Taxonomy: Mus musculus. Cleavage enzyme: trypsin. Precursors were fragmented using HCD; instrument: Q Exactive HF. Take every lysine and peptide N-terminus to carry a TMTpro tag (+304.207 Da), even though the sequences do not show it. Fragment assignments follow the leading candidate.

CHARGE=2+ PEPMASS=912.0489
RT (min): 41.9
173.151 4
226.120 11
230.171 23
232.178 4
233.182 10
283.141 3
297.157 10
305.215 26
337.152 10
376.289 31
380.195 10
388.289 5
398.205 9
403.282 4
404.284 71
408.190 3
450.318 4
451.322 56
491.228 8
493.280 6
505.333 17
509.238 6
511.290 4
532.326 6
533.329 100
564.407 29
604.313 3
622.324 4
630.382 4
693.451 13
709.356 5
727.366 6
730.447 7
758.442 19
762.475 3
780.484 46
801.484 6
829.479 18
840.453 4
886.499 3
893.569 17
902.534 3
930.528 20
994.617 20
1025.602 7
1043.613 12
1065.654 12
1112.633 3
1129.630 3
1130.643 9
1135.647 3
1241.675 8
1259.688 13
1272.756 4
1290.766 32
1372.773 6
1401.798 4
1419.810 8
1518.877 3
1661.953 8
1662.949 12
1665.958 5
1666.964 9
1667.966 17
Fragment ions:
226.120 PQ internal
297.157 PQA internal
305.215 cleaved tag
376.289 a1
398.205 PQAT internal
404.284 b1
451.322 y1
505.333 a2
511.290 PQATI internal
533.329 b2
564.407 y2
630.382 b3
693.451 y3
730.447 a4
758.442 b4
762.475 y4-H2O
780.484 y4
801.484 a5
829.479 b5
893.569 y5
902.534 a6
930.528 b6
994.617 y6
1025.602 b7-H2O
1043.613 b7
1065.654 y7
1112.633 b8-H2O
1130.643 b8
1241.675 b9-H2O
1259.688 b9
1272.756 y9-H2O
1290.766 y9
1372.773 b10
1401.798 y10-H2O
1419.810 y10
Peptide: VEPQATISEIK (confidence 99%)
PTMs: only the fixed ones
Molecular formula: C69[13C]14H141N15[15N]4O25
Matched intensity: 77%
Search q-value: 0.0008
Source protein: Very-long-chain enoyl-CoA reductase (Tecr, Q9CY27)
Position in protein: 23-33
Organism: Mus musculus
Measured neutral mass: 1822.083 Da